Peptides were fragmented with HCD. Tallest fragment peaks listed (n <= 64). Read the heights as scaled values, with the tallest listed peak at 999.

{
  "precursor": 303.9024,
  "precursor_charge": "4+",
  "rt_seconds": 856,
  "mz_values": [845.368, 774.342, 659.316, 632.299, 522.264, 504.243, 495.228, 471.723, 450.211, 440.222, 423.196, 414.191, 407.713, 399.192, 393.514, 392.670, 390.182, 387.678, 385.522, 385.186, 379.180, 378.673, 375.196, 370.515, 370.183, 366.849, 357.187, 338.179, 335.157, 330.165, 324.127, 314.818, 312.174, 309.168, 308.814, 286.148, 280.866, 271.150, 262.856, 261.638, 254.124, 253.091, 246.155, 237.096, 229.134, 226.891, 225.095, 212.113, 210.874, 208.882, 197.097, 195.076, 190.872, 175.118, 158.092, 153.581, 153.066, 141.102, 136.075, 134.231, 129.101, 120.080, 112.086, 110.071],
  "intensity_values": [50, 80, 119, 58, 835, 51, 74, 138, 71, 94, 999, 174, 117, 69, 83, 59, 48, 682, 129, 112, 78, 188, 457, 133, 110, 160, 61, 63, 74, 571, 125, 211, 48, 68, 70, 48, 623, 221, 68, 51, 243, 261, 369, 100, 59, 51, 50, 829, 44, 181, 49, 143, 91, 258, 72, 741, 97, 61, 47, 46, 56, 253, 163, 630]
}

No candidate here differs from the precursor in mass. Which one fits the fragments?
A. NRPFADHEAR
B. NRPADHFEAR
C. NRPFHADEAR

NRPADHFEAR (B).

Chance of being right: 99%
Labelled peaks: 110.07 immonium H; 112.09 immonium R-NH3; 120.08 immonium F; 158.09 y1-NH3; 175.12 y1; 225.10 internal-DH-CO; 246.16 y2; 253.09 internal-DH; 254.12 b2-NH3; 261.64 y4(2+); 271.15 b2; 314.82 y8(3+); 324.13 internal-ADH; 330.17 y5(2+); 357.19 y3-H2O; 366.85 y9(3+); 375.20 y3; 378.67 y6-H2O(2+); 387.68 y6(2+); 414.19 y7-H2O(2+); 423.20 y7(2+); 440.22 internal-RPAD; 471.72 y8(2+); 522.26 y4; 659.32 y5; 774.34 y6